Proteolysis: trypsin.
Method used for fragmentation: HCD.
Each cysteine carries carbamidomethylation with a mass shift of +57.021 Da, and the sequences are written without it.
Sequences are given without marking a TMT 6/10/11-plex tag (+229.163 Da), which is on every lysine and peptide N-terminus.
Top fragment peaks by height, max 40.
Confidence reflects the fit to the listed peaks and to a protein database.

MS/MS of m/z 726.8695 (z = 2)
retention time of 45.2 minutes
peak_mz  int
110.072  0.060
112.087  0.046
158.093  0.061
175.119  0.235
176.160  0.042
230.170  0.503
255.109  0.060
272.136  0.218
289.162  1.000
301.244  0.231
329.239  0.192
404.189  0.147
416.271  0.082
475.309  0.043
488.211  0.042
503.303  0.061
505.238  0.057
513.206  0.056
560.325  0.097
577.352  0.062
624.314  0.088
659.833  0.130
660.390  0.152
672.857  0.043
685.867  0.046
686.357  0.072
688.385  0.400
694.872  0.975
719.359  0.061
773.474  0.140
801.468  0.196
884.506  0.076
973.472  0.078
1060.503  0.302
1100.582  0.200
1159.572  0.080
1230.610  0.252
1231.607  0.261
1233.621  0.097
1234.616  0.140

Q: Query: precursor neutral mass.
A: From (m/z − 1.00728) × 2 we get 1451.724 Da.

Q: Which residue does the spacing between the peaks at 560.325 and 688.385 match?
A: The distance between the peaks is 128.060, which fits the residue mass of glutamine (Q), 128.059.

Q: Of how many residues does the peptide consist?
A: 11 residues in total.

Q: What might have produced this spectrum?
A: VSSGQLM(+15.99)TDNR
Reliability: near certain, 99%

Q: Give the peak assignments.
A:
175.119 → y1
289.162 → y2
404.189 → y3
505.238 → y4
329.239 → b1
416.271 → b2
503.303 → b3
560.325 → b4
688.385 → b5
801.468 → b6
158.093 → y1-NH3
272.136 → y2-NH3
488.211 → y4-NH3
973.472 → y9-CH4SO
1060.503 → y10-CH4SO
884.506 → b7-CH4SO
1100.582 → b9-CH4SO
301.244 → a1
475.309 → a3
660.390 → a5
773.474 → a6
694.872 → parent-CH4SO++
112.087 → imm(R-NH3)
230.170 → tag ion

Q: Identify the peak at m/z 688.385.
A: The m/z 688.385 peak is b5, meaning the first 5 residues (VSSGQ), charge 1+.

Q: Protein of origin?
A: LD23856p (FBgn 33734, Q7K4T8), residues 40 to 50.

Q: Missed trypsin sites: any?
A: No missed cleavages.

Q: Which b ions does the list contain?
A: b1, b2, b3, b4, b5 and b6.